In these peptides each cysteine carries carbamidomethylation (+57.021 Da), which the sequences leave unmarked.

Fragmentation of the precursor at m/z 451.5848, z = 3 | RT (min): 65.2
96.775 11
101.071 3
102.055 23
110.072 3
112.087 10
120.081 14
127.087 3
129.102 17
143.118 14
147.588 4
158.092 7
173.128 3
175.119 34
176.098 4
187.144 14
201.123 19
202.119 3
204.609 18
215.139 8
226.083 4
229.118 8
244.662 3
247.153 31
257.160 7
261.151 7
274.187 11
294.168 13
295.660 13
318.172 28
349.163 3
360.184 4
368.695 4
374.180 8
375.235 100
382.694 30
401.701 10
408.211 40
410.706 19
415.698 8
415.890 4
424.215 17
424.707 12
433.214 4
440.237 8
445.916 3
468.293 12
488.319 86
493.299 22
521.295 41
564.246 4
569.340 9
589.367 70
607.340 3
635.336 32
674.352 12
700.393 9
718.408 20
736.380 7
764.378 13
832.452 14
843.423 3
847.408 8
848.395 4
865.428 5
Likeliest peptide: RHGGLNQ(deam)TITVR (prob. 99%)
Molecular formula: C56H97N21O18
Theoretical neutral mass: 1351.7320 Da
Intensity explained: 74%
Neutral mass: 1351.733 Da
What each peak is: 175.119: y1 | 274.187: y2 | 375.235: y3 | 488.319: y4 | 244.662: y4^2+ | 589.367: y5 | 718.408: y6 | 832.452: y7 | 294.168: b2 | 147.588: b2^2+ | 176.098: b3^2+ | 408.211: b4 | 204.609: b4^2+ | 521.295: b5 | 261.151: b5^2+ | 635.336: b6 | 318.172: b6^2+ | 764.378: b7 | 382.694: b7^2+ | 865.428: b8 | 433.214: b8^2+ | 158.092: y1-NH3 | 257.160: y2-NH3 | 700.393: y6-H2O | 374.180: b7-NH3^2+ | 848.395: b8-NH3 | 424.215: b8-H2O^2+ | 424.707: b8-NH3^2+ | 493.299: a5 | 607.340: a6 | 736.380: a7 | 173.128: internal TV-CO | 187.144: internal TI-CO | 201.123: internal TV | 215.139: internal TI | 110.072: H immonium | 112.087: R-NH3 immonium

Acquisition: Cleaved with trypsin. Acquired on Q Exactive with HCD.